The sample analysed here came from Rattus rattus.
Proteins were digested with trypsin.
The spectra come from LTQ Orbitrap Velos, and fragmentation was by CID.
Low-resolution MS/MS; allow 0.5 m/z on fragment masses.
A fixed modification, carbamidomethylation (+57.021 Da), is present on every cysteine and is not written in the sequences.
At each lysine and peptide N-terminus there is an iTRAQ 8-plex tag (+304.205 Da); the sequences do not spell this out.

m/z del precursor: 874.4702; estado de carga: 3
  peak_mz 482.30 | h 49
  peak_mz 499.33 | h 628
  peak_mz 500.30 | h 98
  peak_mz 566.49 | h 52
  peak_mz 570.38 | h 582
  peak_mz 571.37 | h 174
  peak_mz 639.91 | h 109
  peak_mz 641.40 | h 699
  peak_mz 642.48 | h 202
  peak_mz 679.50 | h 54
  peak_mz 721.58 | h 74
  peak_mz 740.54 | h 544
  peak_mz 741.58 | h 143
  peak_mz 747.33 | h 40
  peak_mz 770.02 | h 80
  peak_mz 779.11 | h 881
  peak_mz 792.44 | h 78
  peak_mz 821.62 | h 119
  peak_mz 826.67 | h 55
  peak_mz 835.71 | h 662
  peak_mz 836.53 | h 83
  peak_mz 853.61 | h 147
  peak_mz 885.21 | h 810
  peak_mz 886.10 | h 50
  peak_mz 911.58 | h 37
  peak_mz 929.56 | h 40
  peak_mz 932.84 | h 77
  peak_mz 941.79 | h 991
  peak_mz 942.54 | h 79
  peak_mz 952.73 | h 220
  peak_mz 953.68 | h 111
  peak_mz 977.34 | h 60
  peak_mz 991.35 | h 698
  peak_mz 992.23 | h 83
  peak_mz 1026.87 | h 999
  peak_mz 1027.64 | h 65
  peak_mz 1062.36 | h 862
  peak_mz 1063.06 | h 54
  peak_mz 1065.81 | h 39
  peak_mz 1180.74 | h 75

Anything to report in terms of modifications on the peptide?
No, there is none to report.

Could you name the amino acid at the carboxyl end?
That is arginine (R).

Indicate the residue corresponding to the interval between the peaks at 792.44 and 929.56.
The separation is 137.12, consistent with histidine (H) at residue mass 137.06.

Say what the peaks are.
y4 = 499.33, y5 +A = 570.38, y6 +A = 641.40, y7 +V = 740.54, y8 +L = 853.61, y9 +V = 952.73, y10 +I = 1065.81, y11 +D = 1180.74, b4 = 679.50, b5 +I = 792.44, b6 +H = 929.56, b8++ +SD = 566.49, b9++ +F = 639.91, b10++ +Y = 721.58, b11++ +D = 779.11, b12++ +I = 835.71, b13++ +V = 885.21, b14++ +L = 941.79, b15++ +V = 991.35, b16++ +A = 1026.87, b17++ +A = 1062.36, y4-NH3 = 482.30, b6-H2O = 911.58, b11-H2O++ = 770.02, y4 13C = 500.30, y5 13C = 571.37, y6 13C = 642.48, y7 13C = 741.58, y9 13C = 953.68

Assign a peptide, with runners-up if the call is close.
TGSEIHSDFYDIVLVAAPLNR (prob. 0.90)

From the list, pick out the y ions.
y4, y5, y6, y7, y8, y9, y10 and y11.

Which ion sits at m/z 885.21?
m/z 885.21 is labelled b13++, which refers to the first 13 residues (TGSEIHSDFYDIV), charge 2+.

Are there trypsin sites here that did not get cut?
Zero.